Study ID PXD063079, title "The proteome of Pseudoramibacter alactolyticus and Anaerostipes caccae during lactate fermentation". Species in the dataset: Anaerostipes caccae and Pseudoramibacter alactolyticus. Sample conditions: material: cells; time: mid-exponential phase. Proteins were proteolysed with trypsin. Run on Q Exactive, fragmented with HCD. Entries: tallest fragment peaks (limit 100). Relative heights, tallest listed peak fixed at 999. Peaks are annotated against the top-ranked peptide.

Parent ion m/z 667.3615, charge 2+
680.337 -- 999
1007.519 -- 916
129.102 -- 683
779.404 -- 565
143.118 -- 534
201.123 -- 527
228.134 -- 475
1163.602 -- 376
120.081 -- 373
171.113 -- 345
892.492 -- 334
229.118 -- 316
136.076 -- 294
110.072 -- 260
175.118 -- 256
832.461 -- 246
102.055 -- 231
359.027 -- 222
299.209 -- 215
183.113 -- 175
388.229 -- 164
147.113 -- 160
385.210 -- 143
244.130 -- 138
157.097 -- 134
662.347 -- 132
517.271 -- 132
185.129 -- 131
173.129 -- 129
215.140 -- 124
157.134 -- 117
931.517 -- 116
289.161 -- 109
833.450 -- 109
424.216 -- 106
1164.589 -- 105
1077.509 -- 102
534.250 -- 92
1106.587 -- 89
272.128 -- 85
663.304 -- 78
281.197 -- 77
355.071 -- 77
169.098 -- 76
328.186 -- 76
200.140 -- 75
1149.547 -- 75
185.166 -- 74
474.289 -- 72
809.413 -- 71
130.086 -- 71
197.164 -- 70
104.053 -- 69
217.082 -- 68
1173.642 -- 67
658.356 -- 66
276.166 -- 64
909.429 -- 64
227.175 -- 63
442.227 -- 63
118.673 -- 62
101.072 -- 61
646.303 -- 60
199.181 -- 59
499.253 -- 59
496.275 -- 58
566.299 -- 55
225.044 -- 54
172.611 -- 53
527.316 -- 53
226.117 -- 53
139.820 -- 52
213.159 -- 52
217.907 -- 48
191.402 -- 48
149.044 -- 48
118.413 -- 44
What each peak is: 102.06 [immonium E] | 129.10 [internal-GV-CO] | 136.08 [immonium Y] | 143.12 [a2] | 157.10 [internal-GV] | 171.11 [b2] | 175.12 [y1] | 185.17 [internal-LV-CO] | 200.14 [a3] | 201.12 [internal-DL-CO] | 213.16 [internal-LV] | 228.13 [b3] | 229.12 [internal-DL] | 289.16 [y2] | 328.19 [internal-VDL] | 385.21 [internal-LGVD] | 388.23 [y3] | 424.22 [b5-H2O] | 442.23 [b5] | 499.25 [y4-H2O] | 517.27 [y4] | 658.36 [p-H2O++] | 663.30 [y5-NH3] | 680.34 [y5] | 779.40 [y6] | 892.49 [y7] | 1007.52 [y8] | 1106.59 [y9] | 1163.60 [y10]
Match: GLGVDLVYEVNR
Estimated confidence: 99%
Runners-up: none close
Molecular formula: C59H96N16O19
Monoisotopic mass: 1332.7038 Da
Explained intensity: 63%
Bond coverage: 10 of 11
From protein: Thymidylate kinase (tmk, B0MFL0)
Position in protein: 114-125
Organism: Anaerostipes caccae
Measured neutral mass: 1332.708 Da
Order taken from the database: G1-L2